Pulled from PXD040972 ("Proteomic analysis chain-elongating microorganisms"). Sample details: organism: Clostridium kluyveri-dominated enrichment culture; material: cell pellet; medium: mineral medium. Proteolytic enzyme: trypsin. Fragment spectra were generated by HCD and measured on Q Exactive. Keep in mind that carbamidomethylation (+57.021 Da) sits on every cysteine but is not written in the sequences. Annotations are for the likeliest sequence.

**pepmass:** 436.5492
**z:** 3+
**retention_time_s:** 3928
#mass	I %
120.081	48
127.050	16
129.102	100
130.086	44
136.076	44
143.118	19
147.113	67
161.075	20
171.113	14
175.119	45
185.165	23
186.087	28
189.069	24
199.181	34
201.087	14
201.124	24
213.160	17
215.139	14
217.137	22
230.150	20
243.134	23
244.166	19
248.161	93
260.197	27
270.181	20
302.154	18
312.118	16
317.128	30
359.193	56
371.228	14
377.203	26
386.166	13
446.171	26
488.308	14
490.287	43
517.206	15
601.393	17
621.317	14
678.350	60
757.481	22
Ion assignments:
- 147.113: y1
- 248.161: y2
- 377.203: y3
- 490.287: y4
- 678.350: y6
- 189.069: b2
- 317.128: b3
- 446.171: b4
- 517.206: b5
- 129.102: y1-H2O
- 130.086: y1-NH3
- 230.150: y2-H2O
- 359.193: y3-H2O
- 161.075: a2
- 143.118: int. LG-CO
- 171.113: int. LG
- 186.087: int. GQ
- 201.087: int. EA
- 215.139: int. IE-CO
- 243.134: int. IE
- 302.154: int. LGM
- 386.166: int. GQEA
Peptide: MGQEALGMIETK (99%)
Modifications: none; Elemental formula: C54H94N14O19S2; Calculated monoisotopic mass: 1306.6261 Da; Precursor error: -0.3 ppm; Share of listed intensity explained: 64%; Backbone bonds with an ion: 9 of 11; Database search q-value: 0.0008